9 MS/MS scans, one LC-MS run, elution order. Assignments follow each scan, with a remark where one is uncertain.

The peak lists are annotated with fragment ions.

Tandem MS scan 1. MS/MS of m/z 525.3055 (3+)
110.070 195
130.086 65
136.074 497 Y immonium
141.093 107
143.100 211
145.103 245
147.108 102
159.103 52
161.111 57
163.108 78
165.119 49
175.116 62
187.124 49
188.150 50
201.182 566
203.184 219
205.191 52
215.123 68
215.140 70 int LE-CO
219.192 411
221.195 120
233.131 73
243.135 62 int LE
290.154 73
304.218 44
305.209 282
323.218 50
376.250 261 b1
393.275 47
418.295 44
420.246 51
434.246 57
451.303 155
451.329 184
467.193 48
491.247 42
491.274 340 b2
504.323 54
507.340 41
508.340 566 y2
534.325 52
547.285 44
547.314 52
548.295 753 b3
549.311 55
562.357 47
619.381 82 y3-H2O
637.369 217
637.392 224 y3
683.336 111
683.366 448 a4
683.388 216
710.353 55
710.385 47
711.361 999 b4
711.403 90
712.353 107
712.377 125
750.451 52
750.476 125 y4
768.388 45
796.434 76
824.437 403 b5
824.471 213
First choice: [+304.2054]-ADGYILEGK[+304.2054]
Assignment confidence: 99%

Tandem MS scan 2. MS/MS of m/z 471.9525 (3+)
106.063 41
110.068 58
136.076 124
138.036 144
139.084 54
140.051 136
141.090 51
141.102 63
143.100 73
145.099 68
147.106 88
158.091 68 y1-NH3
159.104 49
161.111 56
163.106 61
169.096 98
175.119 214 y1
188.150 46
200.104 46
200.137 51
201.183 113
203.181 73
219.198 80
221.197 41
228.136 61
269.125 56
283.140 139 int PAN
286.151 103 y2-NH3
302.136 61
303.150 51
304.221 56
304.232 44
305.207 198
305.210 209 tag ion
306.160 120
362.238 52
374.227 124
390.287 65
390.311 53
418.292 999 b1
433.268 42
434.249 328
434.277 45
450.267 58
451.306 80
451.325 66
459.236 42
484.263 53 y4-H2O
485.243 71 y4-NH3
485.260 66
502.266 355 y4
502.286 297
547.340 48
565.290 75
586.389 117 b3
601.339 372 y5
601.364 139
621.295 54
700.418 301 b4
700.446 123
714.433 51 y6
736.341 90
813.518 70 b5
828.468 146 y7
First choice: [+304.2054]-LPANLVQAQR
Assignment confidence: 99%

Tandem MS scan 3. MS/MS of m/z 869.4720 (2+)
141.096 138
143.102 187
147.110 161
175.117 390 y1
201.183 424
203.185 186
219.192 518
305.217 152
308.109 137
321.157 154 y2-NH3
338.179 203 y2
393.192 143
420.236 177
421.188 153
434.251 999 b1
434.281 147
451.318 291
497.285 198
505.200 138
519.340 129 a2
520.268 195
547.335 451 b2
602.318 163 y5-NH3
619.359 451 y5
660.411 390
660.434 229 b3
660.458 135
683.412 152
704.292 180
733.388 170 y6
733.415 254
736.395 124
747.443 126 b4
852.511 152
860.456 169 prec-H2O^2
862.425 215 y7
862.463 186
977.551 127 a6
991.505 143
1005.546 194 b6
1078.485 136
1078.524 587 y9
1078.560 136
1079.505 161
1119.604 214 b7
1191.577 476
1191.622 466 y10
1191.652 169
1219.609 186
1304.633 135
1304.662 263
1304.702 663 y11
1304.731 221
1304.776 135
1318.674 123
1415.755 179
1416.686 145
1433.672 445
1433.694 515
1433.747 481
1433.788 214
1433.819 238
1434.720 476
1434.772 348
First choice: [+304.2054]-EILSEENPAIYR
Assignment confidence: 99%

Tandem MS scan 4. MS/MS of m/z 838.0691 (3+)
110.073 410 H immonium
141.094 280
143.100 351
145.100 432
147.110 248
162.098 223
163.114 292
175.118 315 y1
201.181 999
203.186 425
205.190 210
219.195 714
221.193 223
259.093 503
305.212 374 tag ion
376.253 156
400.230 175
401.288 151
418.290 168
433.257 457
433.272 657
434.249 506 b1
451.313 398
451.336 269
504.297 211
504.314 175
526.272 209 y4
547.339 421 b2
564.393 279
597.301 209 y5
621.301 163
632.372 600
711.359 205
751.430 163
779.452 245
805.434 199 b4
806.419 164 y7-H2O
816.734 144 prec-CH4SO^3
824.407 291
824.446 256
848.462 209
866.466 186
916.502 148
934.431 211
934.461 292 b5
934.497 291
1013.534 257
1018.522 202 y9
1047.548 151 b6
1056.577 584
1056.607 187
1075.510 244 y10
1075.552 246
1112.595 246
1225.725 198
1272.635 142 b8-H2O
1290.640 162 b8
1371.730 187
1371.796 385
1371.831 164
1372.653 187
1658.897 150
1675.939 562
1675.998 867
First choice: [+304.2054]-ELEEEIENM[+15.9949]GGHLNAYTSR
Assignment confidence: 99%

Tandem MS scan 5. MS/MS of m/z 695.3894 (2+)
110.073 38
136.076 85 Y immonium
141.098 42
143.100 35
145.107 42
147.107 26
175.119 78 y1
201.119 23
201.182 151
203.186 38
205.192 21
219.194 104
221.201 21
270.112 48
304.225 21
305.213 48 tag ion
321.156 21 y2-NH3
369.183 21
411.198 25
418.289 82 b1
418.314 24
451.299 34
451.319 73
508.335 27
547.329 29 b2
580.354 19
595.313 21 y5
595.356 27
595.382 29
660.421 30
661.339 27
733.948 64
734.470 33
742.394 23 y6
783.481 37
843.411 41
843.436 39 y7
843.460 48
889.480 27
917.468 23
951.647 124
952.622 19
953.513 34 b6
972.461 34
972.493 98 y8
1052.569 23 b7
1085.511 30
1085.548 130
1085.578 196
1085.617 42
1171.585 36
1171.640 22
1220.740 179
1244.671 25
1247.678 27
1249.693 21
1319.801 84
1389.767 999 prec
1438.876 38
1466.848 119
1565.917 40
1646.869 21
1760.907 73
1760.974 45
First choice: [+304.2054]-LETFSAVYR
Assignment confidence: 90%

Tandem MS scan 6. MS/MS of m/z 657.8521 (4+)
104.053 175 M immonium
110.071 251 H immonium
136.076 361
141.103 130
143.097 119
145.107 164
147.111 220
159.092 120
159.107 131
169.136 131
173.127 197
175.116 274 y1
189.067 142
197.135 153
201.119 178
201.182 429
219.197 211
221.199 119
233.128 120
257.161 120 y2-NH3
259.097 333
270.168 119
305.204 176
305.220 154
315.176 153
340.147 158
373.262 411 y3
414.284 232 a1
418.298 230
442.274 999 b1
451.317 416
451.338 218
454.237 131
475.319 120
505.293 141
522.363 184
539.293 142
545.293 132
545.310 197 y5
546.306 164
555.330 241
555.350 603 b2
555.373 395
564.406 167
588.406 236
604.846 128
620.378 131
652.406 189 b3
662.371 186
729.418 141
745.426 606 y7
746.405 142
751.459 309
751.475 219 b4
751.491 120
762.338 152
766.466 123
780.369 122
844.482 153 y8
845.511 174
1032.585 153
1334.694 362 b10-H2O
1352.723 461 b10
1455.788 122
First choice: [+304.2054]-HIPVINDDSGMIGMVSIGDVVR
Assignment confidence: 90%

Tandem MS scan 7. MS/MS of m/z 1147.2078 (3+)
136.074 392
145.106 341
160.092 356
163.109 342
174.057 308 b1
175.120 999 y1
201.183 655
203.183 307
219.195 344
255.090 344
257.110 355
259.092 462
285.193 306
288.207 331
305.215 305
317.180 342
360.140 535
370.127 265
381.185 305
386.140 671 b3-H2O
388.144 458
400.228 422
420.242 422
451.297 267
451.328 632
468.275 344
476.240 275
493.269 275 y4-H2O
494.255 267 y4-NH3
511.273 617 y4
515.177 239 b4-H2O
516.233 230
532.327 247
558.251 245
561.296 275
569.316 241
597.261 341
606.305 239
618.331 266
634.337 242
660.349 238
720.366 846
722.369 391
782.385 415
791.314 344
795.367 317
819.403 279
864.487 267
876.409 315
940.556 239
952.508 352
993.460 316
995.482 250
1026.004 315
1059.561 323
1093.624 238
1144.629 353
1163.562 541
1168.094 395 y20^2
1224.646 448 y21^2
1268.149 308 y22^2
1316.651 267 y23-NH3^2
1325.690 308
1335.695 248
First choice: [+42.0106]-METEEENSLNAALIEAILREQEEEDQAHR
Assignment confidence: 60%

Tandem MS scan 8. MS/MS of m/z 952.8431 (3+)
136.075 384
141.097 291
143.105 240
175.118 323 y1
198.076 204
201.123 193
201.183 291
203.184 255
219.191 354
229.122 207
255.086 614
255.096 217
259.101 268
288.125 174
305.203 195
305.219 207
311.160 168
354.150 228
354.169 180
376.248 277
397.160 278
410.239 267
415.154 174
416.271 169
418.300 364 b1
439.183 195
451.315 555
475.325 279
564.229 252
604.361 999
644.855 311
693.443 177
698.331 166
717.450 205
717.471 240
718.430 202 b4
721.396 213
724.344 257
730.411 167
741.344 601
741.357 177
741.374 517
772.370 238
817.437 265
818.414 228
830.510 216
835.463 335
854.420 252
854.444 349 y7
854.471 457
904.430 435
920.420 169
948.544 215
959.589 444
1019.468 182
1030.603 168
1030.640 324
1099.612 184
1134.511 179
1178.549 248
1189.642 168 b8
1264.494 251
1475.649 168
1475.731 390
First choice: [+304.2054]-ISVNELDNVLSTLGSGVPPDELQR
Assignment confidence: 60%

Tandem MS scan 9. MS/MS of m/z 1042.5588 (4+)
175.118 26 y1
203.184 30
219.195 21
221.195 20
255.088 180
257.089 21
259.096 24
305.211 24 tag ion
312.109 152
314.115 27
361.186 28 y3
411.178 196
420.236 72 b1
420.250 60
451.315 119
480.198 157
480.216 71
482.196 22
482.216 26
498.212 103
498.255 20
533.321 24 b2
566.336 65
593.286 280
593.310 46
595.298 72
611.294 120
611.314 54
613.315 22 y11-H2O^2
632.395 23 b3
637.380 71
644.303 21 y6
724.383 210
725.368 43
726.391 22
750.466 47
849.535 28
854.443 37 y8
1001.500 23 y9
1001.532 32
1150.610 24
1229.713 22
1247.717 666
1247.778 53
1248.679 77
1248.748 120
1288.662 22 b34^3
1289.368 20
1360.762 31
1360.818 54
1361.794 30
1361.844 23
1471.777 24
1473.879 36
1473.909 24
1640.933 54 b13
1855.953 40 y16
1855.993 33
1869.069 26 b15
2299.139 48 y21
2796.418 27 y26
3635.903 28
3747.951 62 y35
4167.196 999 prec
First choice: [+304.2054]-DIVLALATNRPGDLDSAVADRIDEVLEFPLPGEGER
Assignment confidence: 90%

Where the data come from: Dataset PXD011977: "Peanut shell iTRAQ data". Sampled organism(s): Arachis hypogaea. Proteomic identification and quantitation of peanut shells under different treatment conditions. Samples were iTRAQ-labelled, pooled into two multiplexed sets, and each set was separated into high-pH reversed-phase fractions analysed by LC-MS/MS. Experimental condition: run type: fraction series; material: shell; extract: high-pH reversed-phase peptide fraction; itraq channels: mixed treatment conditions. Protein cleavage by trypsin. Which instrument? TripleTOF 5600.